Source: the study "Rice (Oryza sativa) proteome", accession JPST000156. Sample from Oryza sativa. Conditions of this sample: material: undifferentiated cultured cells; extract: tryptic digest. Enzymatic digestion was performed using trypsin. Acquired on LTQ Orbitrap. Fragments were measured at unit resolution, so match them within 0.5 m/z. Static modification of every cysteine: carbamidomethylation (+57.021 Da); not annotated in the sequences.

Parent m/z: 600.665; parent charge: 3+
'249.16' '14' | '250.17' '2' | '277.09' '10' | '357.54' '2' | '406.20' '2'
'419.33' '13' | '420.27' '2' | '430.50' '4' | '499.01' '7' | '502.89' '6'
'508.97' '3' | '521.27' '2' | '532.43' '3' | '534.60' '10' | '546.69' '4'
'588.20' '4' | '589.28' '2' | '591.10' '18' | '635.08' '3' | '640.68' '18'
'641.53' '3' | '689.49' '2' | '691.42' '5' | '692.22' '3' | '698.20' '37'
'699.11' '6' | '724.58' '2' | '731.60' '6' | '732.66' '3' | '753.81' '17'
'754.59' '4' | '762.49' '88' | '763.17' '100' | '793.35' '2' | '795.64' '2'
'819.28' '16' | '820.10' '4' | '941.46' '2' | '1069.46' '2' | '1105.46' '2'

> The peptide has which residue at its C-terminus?
That is arginine (R).

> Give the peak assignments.
419.33  y3 +PFR
532.43  y4 +I
731.60  y6 +QA
430.50  y7²⁺ +K
499.01  y8²⁺ +H
534.60  y9²⁺ +A
591.10  y10²⁺ +I
640.68  y11²⁺ +V
698.20  y12²⁺ +D
762.49  y13²⁺ +E
819.28  y14²⁺ +L
277.09  b2 +YL
406.20  b3 +E
521.27  b4 +D
941.46  b8
1069.46  b9 +K
635.08  b11²⁺ +QA
691.42  b12²⁺ +I
249.16  a2
753.81  y13-H2O²⁺ or y13-NH3²⁺
420.27  y3 13C
732.66  y6 13C

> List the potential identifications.
YLEDVIAHKQAIPFR, probability 99%

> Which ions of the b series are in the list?
b2, b3, b4, b8, b9, b11 and b12.

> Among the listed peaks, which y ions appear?
y3, y4, y6, y7, y8, y9, y10, y11, y12, y13 and y14.

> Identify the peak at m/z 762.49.
That's y13²⁺ at m/z 762.49, in other words the last 13 residues (EDVIAHKQAIPFR), charge 2+.

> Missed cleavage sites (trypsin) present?
n = 1; after K9.